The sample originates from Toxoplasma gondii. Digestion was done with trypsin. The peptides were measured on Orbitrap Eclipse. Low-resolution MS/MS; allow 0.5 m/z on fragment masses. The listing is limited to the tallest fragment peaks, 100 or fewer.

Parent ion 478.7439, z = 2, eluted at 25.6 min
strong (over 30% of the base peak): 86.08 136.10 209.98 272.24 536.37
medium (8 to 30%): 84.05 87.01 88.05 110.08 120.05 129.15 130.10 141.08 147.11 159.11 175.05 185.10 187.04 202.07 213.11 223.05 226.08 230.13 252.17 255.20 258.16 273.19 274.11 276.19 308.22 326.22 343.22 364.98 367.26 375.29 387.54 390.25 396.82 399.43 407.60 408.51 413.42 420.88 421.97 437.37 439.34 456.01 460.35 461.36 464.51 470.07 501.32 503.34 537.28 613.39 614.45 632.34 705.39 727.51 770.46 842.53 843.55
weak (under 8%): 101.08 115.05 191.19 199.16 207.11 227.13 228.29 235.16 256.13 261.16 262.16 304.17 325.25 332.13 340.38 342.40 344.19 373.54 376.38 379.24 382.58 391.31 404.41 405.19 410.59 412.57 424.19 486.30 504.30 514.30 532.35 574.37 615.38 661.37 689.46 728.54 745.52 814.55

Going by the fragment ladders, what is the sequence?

The 2+ precursor ion, m/z 478.7439, has neutral mass 955.473 Da.

y series | from C-terminus | start H2O + H+ (19.018):
y1 175.05: +156.03 = R
y2 272.24: +97.19 = P
y4 501.32: +229.08 = possibly D + N, or K/Q + T
y5 614.45: +113.13 = L/I
y6 727.51: +113.06 = L/I
y7 842.53: +115.02 = D
Going from the last y ion to the whole peptide (MH+): 113.95 = N

For the b series, read from the N-terminus and start from a proton (1.007):
b2 230.13: +229.12 = possibly D + N, or K/Q + T
b3 343.22: +113.09 = L/I

These steps get as far as NDLL<229.08>PR, leaving the gaps open. L is written for L/I.

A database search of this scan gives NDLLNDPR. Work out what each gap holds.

ND weighs 229.070, for the gap of 229.08.
Peptide mass: 955.472 Da (calculated).

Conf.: very strong
Assigned peaks: {"272.24": "y2", "86.08": "Imm-L/I", "614.45": "y5", "470.07": "precursor-H2O++", "175.05": "y1", "230.13": "b2", "343.22": "b3", "842.53": "y7", "727.51": "y6", "501.32": "y4", "202.07": "a2", "421.97": "y7++", "255.20": "y2-NH3", "213.11": "b2-NH3", "326.22": "b3-NH3", "325.25": "b3-H2O", "728.54": "y6 isotope", "615.38": "y5 isotope"}